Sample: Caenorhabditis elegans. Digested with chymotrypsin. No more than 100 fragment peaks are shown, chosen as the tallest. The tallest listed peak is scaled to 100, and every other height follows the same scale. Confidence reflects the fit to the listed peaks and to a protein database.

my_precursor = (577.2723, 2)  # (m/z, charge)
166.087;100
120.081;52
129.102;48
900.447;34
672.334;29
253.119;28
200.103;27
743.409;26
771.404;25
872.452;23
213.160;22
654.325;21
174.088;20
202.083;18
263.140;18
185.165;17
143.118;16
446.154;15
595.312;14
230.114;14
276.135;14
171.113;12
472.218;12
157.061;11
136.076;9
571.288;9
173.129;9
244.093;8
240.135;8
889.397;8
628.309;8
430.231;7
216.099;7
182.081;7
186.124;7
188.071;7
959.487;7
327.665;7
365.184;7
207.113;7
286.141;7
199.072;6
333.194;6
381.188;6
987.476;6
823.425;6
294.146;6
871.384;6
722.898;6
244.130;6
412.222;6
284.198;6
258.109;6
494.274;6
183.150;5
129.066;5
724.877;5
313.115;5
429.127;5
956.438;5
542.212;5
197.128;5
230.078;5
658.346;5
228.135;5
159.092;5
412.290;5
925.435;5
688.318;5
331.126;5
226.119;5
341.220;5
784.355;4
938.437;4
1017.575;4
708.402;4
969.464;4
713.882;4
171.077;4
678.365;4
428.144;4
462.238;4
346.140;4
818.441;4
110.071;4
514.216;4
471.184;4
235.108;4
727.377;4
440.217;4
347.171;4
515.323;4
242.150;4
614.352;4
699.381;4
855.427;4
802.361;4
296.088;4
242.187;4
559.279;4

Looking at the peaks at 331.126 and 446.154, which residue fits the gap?
The spacing of 115.028 matches aspartate (D), whose residue mass is 115.027.

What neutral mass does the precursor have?
It is 1152.530 Da, since (m/z − 1.00728) × 2 gives that value.

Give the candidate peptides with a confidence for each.
NSEDIKDSVF
Confidence: 0.99
Alternatives: none close

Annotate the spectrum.
ion	m/z
y1	166.087
F immonium	120.081
a2	174.088
b2	202.083
b4	446.154
y5	595.312
b8	889.397
KDSV internal	430.231
y7	823.425
b8-H2O	871.384
y7++	412.222
b3-H2O	313.115
b4-NH3	429.127
b5-NH3	542.212
b3	331.126
b7-H2O	784.355
y6	708.402
b4-H2O	428.144
b7	802.361

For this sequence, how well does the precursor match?
Calc. m/z 577.2722, error +0.1 ppm.

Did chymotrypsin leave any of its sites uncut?
None were missed.